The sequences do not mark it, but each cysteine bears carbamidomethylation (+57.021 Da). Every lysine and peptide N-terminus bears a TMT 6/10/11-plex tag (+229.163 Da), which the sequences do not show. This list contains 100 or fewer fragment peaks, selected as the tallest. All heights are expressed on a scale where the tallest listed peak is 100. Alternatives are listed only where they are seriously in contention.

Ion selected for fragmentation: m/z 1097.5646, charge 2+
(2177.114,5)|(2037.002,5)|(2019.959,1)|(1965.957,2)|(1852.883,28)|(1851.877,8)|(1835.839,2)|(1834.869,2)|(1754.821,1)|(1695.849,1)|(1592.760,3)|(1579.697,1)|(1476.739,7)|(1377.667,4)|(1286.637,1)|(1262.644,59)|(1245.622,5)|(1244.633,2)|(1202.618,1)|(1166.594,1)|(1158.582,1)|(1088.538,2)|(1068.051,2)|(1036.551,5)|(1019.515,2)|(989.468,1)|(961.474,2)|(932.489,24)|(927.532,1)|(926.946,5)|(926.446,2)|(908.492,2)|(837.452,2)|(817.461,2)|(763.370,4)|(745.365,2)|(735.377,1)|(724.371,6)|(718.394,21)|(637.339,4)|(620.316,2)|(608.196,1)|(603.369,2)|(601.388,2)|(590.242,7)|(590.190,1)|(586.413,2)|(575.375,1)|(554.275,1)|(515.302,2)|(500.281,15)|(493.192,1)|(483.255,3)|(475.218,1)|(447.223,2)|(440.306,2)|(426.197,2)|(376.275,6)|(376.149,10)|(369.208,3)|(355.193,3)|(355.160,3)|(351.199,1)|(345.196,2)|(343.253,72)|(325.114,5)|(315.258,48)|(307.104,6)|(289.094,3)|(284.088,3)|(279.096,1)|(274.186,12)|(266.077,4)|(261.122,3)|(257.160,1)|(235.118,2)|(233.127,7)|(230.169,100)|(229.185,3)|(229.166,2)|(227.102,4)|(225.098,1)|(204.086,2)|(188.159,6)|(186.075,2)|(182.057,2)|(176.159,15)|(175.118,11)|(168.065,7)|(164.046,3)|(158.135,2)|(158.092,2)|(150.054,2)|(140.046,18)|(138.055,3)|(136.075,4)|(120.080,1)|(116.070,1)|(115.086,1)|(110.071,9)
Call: LPYDVDPEQALSHPEVR (fairly confident)
Modified residues: only the fixed ones
Organism: Nematostella vectensis
What each peak is: y1 at 175.12, y2 at 274.19, y4 at 500.28, y5 at 637.34, y6 at 724.37, y7 at 837.45, y8 at 908.49, y9 at 1036.55, y11 at 1262.64, y12 at 1377.67, y13 at 1476.74, y15 at 1754.82, y16 at 1851.88, y16++ at 926.45, b1 at 343.25, b2 at 440.31, b3 at 603.37, b4 at 718.39, b5 at 817.46, b6 at 932.49, b8 at 1158.58, b9 at 1286.64, y1-NH3 at 158.09, y2-NH3 at 257.16, y4-NH3 at 483.26, y5-NH3 at 620.32, y9-NH3 at 1019.52, y11-H2O at 1244.63, y11-NH3 at 1245.62, a1 at 315.26, a3 at 575.38, int SH at 225.10, int PE at 227.10, int PY-CO at 233.13, int HP at 235.12, int PY at 261.12, int YD at 279.10, int PEQ at 355.16, int PYD at 376.15, int PEQA at 426.20, int PYDV at 475.22, int YDVD at 493.19, int PYDVD at 590.24, Imm-H at 110.07, Imm-Y at 136.08, tag ion at 230.17

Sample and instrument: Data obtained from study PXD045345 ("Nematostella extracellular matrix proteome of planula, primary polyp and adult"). organism=Nematostella vectensis. Conditions of this sample: material: decellularized mesoglea (extracellular matrix). Protein cleavage by trypsin. Data were collected on Q Exactive.